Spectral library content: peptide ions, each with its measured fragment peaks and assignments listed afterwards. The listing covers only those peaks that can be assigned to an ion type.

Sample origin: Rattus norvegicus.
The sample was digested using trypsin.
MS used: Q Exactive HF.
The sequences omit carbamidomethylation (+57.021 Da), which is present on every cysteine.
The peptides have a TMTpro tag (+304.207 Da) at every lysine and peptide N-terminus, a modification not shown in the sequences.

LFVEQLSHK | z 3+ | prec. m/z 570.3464
m=110.071 h=76 (immonium H)
m=120.081 h=12 (immonium F)
m=225.098 h=9 (SH internal)
m=305.215 h=23 (whole tag)
m=418.299 h=41 (b1+)
m=451.320 h=100 (y1+)
m=565.367 h=87 (b2+)
m=588.379 h=99 (y2+)
m=636.440 h=9 (a3+)
m=657.400 h=9 (y3-H2O+)
m=664.436 h=93 (b3+)
m=675.411 h=89 (y3+)
m=788.495 h=26 (y4+)
m=793.478 h=100 (b4+)
m=893.541 h=10 (a5+)
m=899.527 h=13 (y5-NH3+)
m=921.537 h=68 (b5+)
m=1034.622 h=15 (b6+)
m=1045.595 h=14 (y6+)
m=1103.644 h=9 (b7-H2O+)
m=1121.654 h=16 (b7+)
m=1291.733 h=10 (y8+)
m=1709.022 h=35 (parent+)
Probability correct: 99%